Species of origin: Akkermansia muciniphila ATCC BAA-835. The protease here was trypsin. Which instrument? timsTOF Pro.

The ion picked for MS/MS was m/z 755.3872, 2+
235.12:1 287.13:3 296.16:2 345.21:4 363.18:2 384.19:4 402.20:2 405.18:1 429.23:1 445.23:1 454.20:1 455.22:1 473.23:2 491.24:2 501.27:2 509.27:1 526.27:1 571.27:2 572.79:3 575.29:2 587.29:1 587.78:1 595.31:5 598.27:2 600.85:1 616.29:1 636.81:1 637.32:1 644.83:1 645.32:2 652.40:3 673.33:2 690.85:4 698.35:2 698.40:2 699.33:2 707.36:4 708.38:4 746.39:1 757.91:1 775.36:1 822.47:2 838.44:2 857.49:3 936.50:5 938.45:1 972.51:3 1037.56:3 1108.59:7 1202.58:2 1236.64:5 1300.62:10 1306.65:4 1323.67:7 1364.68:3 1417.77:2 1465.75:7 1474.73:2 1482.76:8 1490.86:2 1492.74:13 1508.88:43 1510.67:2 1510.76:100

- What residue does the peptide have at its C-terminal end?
  Lysine (K)

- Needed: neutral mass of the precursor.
  1508.760 Da = 2 × (m/z − 1.00728).

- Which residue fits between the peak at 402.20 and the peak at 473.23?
  Observed 71.03, residue mass 71.04, matched to alanine (A).

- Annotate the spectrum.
  345.21 y3 | 595.31 y5 | 708.38 y6 | 936.50 y8 | 1037.56 y9 | 1108.59 y10 | 1236.64 y11 | 1323.67 y12 | 402.20 b4 | 473.23 b5 | 491.24 y4-NH3 | 1306.65 y12-NH3 | 384.19 b4-H2O | 455.22 b5-H2O | 746.39 parent-H2O++

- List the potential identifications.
  SVSQATDILSYTPK
Probability correct: 0.99

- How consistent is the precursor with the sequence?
  The theoretical value, m/z 755.3934, yields a relative error of -8.2 ppm.

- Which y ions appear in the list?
  y3, y5, y6, y8, y9, y10, y11 and y12.

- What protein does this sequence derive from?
  Large ribosomal subunit protein uL22 (rplV, B2UMT4), residues 28 to 41.

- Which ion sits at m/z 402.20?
  The m/z 402.20 peak is b4, meaning the first 4 residues (SVSQ), charge 1+.